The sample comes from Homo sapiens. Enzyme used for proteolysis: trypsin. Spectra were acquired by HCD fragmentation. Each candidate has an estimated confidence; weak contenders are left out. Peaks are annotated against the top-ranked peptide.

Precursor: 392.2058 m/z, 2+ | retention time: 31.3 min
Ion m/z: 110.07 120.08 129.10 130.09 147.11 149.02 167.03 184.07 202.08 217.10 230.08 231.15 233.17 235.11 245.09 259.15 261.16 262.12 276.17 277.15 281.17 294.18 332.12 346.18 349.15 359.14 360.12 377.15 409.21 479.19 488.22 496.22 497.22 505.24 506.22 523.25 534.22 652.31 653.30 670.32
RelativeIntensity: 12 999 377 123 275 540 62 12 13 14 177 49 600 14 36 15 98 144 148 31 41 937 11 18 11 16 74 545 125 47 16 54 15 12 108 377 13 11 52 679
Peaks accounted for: 120.08 (Imm-F), 129.10 (y1-H2O), 130.09 (y1-NH3), 147.11 (y1), 202.08 (internal ND-CO), 230.08 (internal ND), 233.17 (a2), 261.16 (b2), 262.12 (internal FN), 276.17 (y2-H2O), 277.15 (y2-NH3), 294.18 (y2), 377.15 (internal FND), 409.21 (y3), 505.24 (y4-H2O), 506.22 (y4-NH3), 523.25 (y4), 652.31 (y5-H2O), 653.30 (y5-NH3), 670.32 (y5)
Candidates:
* IFNDFK | confident
Modified residues: none
Backbone bonds with an ion: 5 of 5
Protein: Zinc finger MYND domain-containing protein 11 (ZMYND11, Q15326)
Protein positions: 474-479
Protein's organism: Homo sapiens
Precursor neutral mass: 782.397 Da